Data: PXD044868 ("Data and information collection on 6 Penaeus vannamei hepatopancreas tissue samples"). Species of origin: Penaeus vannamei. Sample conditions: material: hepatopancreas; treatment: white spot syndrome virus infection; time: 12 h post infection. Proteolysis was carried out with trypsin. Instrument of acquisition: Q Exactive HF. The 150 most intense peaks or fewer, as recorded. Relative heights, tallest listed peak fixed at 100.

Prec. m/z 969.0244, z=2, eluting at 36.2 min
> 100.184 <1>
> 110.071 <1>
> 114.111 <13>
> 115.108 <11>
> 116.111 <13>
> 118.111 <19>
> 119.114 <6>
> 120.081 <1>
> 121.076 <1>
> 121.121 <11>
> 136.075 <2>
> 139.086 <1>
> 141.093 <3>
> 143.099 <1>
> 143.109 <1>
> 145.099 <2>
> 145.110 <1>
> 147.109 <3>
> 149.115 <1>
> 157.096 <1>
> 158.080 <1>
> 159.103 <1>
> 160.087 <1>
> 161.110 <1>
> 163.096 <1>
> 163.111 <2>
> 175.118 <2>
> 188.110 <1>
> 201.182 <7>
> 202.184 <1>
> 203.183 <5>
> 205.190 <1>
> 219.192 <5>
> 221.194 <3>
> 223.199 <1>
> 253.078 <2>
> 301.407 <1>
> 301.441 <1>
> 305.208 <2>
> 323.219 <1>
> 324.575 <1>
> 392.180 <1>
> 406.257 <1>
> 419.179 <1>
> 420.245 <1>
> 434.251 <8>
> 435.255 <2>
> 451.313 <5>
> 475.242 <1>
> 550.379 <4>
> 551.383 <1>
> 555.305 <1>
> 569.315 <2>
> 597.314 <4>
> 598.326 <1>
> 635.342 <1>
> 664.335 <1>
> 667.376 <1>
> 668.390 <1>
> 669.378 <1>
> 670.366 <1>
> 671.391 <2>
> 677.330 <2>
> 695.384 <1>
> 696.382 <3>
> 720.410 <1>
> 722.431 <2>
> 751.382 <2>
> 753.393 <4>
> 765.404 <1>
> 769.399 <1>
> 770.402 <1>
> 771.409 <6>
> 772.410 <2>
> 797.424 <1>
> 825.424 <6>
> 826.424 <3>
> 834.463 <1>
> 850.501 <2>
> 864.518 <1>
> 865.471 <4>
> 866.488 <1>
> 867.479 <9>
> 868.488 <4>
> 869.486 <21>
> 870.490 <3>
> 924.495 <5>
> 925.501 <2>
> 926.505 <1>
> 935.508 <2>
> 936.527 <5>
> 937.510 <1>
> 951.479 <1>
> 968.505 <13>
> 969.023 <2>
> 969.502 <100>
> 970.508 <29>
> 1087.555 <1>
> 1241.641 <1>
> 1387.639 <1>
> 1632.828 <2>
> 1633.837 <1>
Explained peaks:
m/z 451.313: y1
m/z 550.379: y2
m/z 722.431: y4
m/z 434.251: b1
m/z 597.314: b2
m/z 696.382: b3
m/z 825.424: b4
m/z 924.495: b5
m/z 1087.555: b6
m/z 406.257: a1
m/z 569.315: a2
m/z 668.390: a3
m/z 797.424: a4
m/z 969.023: parent 2+
m/z 392.180: internal-YVE
m/z 136.075: Imm-Y
m/z 305.208: intact tag
m/z 114.111: reporter ion
m/z 115.108: reporter ion
m/z 116.111: reporter ion
m/z 118.111: reporter ion
m/z 119.114: reporter ion
m/z 121.121: reporter ion
m/z 435.255: b1 M+1
m/z 551.383: y2 M+1
m/z 826.424: b4 M+1
m/z 925.501: b5 M+1
m/z 926.505: b5 M+2
Sequence: [+304.2054]-EYVEVYQGDVK[+304.2054], probability 99%
Modified residues: an iTRAQ 8-plex tag on the N-terminus and an iTRAQ 8-plex tag on K11
Monoisotopic mass: 1936.0403 Da
Error: -3.1 ppm
Intensity explained: 31%
Cleavages seen: 9 of 10
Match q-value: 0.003
Order not shown by the fragments: G8-D9